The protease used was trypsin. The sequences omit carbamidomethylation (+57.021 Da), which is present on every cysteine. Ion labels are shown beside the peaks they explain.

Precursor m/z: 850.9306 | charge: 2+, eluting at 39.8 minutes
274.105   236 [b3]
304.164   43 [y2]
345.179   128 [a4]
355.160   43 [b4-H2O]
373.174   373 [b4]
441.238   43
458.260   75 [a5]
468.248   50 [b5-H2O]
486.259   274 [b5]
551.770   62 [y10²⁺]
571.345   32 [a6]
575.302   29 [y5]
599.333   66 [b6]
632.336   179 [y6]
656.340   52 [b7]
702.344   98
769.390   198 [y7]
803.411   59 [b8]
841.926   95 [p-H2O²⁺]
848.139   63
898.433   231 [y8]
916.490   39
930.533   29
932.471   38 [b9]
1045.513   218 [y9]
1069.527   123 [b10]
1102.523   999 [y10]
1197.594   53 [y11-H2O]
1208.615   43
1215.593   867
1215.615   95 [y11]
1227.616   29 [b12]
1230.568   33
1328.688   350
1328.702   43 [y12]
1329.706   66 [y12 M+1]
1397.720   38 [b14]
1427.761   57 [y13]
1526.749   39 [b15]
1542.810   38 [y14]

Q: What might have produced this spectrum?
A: SADVIIGFEHGTAVER (confidence 99%)

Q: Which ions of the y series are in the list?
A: y2, y5, y6, y7, y8, y9, y10, y11, y12, y13 and y14.

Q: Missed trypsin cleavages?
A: No, none.

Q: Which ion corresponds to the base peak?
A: m/z 1102.523: y10, the last 10 residues (GFEHGTAVER), charge 1+.

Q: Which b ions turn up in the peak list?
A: b3, b4, b5, b6, b7, b8, b9, b10, b12, b14 and b15.